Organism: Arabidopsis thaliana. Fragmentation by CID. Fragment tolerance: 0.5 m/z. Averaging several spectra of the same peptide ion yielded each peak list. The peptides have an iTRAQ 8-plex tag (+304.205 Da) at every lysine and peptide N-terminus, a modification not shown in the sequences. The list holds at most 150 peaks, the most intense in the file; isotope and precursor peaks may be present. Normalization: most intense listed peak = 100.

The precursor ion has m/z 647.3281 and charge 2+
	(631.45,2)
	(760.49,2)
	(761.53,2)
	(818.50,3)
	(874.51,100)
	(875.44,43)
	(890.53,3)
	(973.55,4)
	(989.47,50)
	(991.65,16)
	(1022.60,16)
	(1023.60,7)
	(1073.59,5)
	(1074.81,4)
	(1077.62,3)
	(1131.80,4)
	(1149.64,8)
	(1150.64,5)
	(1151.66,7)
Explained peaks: 874.51 (y(8)), 875.44 (y(8) isotope), 1022.60 (b(7)), 1023.60 (b(7) isotope), 890.53 (b(6)-H2O), 760.49 (y(6))
Putative peptide: DGGSTWNPR
Est. probability: 0.90
PTMs: only the fixed ones; Chemical formula: C48[13C]7H84N17[15N]O18; Monoisotopic mass: 1292.6416 Da; Backbone bonds with an ion: 3 of 8; Taxon: Arabidopsis thaliana